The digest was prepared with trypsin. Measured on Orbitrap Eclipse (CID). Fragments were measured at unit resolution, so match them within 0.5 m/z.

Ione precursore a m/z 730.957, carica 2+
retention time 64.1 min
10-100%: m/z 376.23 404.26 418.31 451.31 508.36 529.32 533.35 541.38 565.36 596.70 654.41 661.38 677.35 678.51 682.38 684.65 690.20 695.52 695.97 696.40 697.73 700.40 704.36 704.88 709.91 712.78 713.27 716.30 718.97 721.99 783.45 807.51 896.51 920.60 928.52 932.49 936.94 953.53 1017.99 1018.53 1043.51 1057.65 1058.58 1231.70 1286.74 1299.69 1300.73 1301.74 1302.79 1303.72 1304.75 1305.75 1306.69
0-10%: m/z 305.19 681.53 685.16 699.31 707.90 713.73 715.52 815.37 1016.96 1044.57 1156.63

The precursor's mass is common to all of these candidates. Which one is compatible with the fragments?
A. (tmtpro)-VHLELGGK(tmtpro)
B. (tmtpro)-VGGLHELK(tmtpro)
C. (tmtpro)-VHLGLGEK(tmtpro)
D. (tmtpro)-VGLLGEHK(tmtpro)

A; (tmtpro)-VHLELGGK(tmtpro). Compare the matched b and y ions: 14 for A, 4 for B, 9 for C and 4 for D.

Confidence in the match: 99%
Annotation:
a1: 376.23
b1: 404.26
y1: 451.31
y2: 508.36
y7++: 529.32
b2: 541.38
y3: 565.36
b3: 654.41
y4-NH3: 661.38
y4: 678.51
precursor-H2O++: 721.99
b4: 783.45
y5: 807.51
b5: 896.51
y6: 920.60
b6: 953.53
y7: 1057.65
y7 iso1: 1058.58